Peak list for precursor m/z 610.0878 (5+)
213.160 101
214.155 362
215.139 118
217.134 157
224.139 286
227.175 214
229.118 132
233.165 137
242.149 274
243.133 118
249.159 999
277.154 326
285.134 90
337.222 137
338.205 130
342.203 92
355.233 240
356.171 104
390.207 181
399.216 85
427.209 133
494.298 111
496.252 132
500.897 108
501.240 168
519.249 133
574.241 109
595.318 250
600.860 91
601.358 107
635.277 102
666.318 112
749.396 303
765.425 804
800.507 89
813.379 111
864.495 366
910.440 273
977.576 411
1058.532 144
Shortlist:
1) LYIAAFHM(ox)PPSSGSAPVNLEPFFESAGR and a calcium ion in place of two protons (+37.947 Da), position not fixed by the fragments (35%)
Neutral mass: 3045.403 Da
Assignments:
y4	390.207
y5	519.249
y6	666.318
y7	813.379
y8	910.440
b2	277.154
y5-H2O	501.240
a2	249.159
internal-AFH	356.171
internal-AAFH	427.209

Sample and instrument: Protease: trypsin. The fragments were produced by HCD.